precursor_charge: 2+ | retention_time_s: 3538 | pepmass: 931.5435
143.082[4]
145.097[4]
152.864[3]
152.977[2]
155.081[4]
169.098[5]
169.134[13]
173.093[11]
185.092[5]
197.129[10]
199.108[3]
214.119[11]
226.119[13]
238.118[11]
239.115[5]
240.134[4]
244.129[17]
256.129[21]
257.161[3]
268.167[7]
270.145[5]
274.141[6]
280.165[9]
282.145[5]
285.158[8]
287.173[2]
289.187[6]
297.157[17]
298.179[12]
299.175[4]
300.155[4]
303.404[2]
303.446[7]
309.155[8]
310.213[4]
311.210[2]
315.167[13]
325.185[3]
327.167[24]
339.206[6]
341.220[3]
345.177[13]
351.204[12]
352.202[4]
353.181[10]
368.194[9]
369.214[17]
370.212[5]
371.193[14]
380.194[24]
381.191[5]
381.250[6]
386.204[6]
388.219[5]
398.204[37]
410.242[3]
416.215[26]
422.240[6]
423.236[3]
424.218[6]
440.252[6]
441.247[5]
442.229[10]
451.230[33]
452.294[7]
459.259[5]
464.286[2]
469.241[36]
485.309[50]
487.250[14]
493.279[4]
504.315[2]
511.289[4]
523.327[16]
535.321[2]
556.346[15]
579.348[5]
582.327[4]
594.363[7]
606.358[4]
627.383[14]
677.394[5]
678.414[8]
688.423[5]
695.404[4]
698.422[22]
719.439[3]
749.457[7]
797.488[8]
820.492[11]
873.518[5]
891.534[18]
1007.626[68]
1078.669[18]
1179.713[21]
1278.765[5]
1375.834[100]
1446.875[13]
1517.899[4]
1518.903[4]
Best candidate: ATTAAAPVTAPLVAAAPVAAK
Match probability: 99%
Could also be: none found
Formula: C84H144N22O25
Monoisotopic mass: 1861.0673 Da
Precursor error: +2.8 ppm
Matched intensity: 67%
Backbone bonds with an ion: 14 of 20
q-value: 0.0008
Precursor neutral mass: 1861.072 Da
Residues the ladder does not order: A1-T2, P7-V8, P11-L12, P17-V18, A19-K21
Fragment assignments: 143.082 [int AA], 145.097 [a2], 155.081 [b2-H2O], 169.098 [int AP], 169.134 [int PV-CO], 173.093 [b2], 197.129 [int PV], 214.119 [int AAA], 226.119 [int TAA-H2O], 240.134 [int AAP], 244.129 [int TAA], 256.129 [b3-H2O], 268.167 [int APV], 270.145 [int TAP], 274.141 [b3], 280.165 [int PVT-H2O], 289.187 [y3], 298.179 [int PVT], 310.213 [int PLV], 315.167 [int TAAA], 327.167 [b4-H2O], 339.206 [int AAPV], 345.177 [b4], 369.214 [int APVT], 381.250 [int APLV], 388.219 [a5], 398.204 [b5-H2O], 416.215 [b5], 459.259 [a6], 469.241 [b6-H2O], 485.309 [y5], 487.250 [b6], 504.315 [y11^2], 523.327 [int PLVAAA], 556.346 [y6], 579.348 [int PVTAPL], 627.383 [y7], 688.423 [y15^2], 698.422 [y8], 797.488 [y9], 1007.626 [y11], 1078.669 [y12], 1179.713 [y13], 1375.834 [y15], 1446.875 [y16], 1517.899 [y17], 1518.903 [y17 iso1]

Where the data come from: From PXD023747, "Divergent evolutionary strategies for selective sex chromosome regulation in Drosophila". The sample was obtained from Drosophila virilis. FLAG pull-down; on-bead trypsin digestion, reduction, alkylation, desalting; Ultimate 3000 nanoLC, 15 cm ReproSil C18-AQ column, 50-min acetonitrile gradient; Q Exactive HF, data-dependent top-10 acquisition, label-free. Conditions of this sample: treatment: FLAG pull-down of MSL2vir-FLAG; extract: anti-FLAG affinity purification, on-bead tryptic digest. The peptides come from proteins digested with trypsin. Acquired on Q Exactive HF with HCD.